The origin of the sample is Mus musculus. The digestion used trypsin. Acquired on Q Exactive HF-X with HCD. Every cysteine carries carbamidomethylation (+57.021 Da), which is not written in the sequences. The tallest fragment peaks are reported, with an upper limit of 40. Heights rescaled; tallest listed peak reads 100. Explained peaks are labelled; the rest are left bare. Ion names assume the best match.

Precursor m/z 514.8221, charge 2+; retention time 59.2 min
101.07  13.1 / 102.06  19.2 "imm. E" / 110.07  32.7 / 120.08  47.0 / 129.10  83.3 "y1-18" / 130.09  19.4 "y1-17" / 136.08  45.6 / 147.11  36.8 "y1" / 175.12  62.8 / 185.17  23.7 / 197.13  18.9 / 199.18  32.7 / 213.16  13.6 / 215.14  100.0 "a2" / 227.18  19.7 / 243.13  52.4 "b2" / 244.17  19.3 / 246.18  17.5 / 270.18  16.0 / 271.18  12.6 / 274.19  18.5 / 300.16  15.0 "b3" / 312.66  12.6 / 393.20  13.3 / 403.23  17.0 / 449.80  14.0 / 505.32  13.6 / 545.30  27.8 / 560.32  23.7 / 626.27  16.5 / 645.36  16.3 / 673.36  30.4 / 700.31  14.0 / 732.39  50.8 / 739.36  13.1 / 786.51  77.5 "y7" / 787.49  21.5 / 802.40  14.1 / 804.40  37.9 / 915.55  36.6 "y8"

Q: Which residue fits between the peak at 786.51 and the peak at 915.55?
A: Observed difference: 129.04. Matching residue: glutamate (E). Residue mass: 129.04.

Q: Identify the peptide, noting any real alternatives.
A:
  IEGLEVLKK - 0.99
Likely interfering peptide: SKHESMISELEVR, 3+, precursor 515.60. Ions: y1 175.12, y2 274.19, y3 403.23, y5 645.36, b6 700.31, y6 732.39